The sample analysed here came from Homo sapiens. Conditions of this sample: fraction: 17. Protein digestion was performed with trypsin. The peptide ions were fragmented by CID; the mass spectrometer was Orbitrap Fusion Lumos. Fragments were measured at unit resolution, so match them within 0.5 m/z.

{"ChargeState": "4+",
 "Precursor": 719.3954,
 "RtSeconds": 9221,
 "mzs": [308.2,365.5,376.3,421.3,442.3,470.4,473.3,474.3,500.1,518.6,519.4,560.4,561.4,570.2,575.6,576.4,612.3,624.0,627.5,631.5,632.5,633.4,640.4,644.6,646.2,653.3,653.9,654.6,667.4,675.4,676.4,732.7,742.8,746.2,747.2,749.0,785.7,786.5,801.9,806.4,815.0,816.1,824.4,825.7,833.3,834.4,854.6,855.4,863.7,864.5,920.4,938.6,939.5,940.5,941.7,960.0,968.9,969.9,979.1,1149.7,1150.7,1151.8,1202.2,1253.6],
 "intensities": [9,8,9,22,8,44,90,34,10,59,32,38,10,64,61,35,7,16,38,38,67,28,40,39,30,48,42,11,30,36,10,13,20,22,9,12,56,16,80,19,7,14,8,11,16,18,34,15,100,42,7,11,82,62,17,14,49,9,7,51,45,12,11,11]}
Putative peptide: [TMT6plex]-TSTLPPLPLPPLLPGDDDMDSPK[TMT6plex]
P(correct): 0.99
Mods: a TMT 6/10/11-plex tag on the N-terminus and a TMT 6/10/11-plex tag on K23 | Formula: C124[13C]8H214N26[15N]2O40S | Calculated monoisotopic mass: 2873.5502 Da | Precursor mass error: +0.8 ppm | Bond coverage: 12 of 22 | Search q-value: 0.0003 | Species: Homo sapiens | Stretches of unproven order: T1-T3, P5-L7, P8-L9, P11-L13, G15-D18
Assignments: y1 376.3, y2 473.3, y3 560.4, y4 675.4, y5 806.4, y13²⁺ 815.0, y14²⁺ 863.7, b3 519.4, b4 632.5, b7 939.5, b9 1149.7, b10²⁺ 624.0, b13²⁺ 785.7, b14²⁺ 834.4, y16²⁺ or b17-H2O²⁺ 968.9, y2 isotope 474.3, y3 isotope 561.4, b4 isotope 633.4, y4 isotope 676.4, b7 isotope 940.5, b9 isotope 1150.7